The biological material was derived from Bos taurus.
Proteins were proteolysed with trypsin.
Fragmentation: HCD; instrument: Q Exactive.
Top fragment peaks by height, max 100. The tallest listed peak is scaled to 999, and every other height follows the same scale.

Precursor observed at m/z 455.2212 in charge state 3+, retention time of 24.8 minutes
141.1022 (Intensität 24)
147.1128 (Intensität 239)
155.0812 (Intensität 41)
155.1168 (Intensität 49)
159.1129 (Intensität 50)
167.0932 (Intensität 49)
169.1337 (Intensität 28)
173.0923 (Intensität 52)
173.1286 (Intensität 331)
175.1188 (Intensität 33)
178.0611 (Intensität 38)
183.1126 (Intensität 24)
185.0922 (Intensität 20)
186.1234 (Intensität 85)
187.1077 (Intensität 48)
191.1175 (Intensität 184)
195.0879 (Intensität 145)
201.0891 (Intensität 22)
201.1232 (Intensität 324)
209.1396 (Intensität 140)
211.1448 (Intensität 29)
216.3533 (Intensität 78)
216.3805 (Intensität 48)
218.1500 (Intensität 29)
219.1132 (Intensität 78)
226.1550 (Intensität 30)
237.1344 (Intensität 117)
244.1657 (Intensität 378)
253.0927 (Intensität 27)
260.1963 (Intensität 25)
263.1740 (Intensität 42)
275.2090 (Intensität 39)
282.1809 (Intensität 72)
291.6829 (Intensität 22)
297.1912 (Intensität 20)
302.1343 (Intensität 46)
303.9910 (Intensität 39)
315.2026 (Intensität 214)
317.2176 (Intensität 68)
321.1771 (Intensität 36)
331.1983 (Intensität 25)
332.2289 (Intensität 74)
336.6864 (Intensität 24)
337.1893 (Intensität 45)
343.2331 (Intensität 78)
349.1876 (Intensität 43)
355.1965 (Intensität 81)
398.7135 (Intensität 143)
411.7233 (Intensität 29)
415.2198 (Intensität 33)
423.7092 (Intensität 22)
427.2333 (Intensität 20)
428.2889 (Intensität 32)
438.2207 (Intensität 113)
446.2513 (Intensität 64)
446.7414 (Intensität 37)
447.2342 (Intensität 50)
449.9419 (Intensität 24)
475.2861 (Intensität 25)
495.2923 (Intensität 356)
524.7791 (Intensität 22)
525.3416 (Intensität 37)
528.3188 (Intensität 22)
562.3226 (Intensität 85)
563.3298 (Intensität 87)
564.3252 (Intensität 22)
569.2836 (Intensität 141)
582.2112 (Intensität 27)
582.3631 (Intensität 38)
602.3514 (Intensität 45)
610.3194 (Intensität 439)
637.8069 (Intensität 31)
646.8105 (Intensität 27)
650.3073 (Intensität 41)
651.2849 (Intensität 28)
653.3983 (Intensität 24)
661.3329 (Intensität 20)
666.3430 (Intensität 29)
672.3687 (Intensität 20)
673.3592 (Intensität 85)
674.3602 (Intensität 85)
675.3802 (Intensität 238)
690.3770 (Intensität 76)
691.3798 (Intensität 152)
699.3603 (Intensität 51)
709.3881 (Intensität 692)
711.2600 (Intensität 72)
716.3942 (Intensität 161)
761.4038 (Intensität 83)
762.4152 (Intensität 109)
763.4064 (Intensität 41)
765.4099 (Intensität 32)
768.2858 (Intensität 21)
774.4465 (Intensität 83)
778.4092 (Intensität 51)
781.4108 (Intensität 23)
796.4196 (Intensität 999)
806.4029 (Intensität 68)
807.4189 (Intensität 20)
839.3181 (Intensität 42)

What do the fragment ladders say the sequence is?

For the precursor at m/z 455.2212 in charge state 3+, the neutral mass is 1362.642 Da.

y series | from C-terminus | start H2O + H+ (19.018):
y1 147.1128: +128.0950 = K
y2 218.1500: +71.0372 = A
y3 315.2026: +97.0526 = P
y4 428.2889: +113.0863 = L/I
y5 525.3416: +97.0527 = P
y6 582.3631: +57.0215 = G
y7 653.3983: +71.0352 = A
From the end of the y ladder to the whole peptide (MH+): 710.25 = an unread stretch

With a proton (1.007) as the starting point, the b ladder from the N-terminus reads:
b2 201.0891: +200.0818 = a mass that would fit A + E
b 582.2112: +381.1221 = an unread stretch
b 711.2600: +129.0488 = E
b 839.3181: +128.0581 = a mass that would fit Q, or A + G

What the steps support is <200.0818><381.1221>EAGPLPAK; they leave the rest open. L is written for L/I.

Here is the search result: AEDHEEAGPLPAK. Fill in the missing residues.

- AE: calculated 200.080, observed 200.0818
- DHE: calculated 381.128, observed 381.1221
Total: 1362.642 Da calculated, 1362.642 Da from the precursor.

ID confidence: 99%
Peaks accounted for:
- 147.11: y1
- 173.09: a2
- 201.09: b2
- 201.12: y2-NH3
- 218.15: y2
- 263.17: y5 2+
- 291.68: y6 2+
- 297.19: y3-H2O
- 315.20: y3
- 428.29: y4
- 524.78: y10 2+
- 525.34: y5
- 582.21: b5
- 582.36: y6
- 637.81: y12-H2O 2+
- 646.81: y12 2+
- 653.40: y7
- 711.26: b6
- 765.41: y8-NH3
- 839.32: b8